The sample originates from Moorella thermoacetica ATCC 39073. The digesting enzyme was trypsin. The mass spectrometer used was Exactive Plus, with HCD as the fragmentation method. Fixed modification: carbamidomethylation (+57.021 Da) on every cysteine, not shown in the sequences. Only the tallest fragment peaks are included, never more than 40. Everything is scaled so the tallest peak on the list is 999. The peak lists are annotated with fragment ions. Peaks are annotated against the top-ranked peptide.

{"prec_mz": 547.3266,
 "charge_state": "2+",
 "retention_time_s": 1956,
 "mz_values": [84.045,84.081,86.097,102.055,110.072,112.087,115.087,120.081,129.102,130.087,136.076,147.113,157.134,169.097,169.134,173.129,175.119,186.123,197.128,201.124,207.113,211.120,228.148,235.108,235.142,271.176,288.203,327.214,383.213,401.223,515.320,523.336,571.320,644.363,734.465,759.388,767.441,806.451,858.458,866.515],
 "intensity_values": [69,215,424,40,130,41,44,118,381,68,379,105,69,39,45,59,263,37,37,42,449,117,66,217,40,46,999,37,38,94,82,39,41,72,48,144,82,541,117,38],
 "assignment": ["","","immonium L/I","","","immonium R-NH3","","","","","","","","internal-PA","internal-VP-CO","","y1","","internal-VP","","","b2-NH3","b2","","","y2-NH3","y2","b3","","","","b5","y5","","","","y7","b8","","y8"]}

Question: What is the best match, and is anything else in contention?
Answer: ARVPVPADIR
Match confidence: 99%
Other candidates: -

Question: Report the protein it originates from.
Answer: AIR synthase related protein-like protein (Moth_0697, Q2RKM3), residues 246 to 255; it is shared, with other genes numbering 2.

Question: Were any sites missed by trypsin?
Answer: Missed cleavages: 1; C-terminal to R2.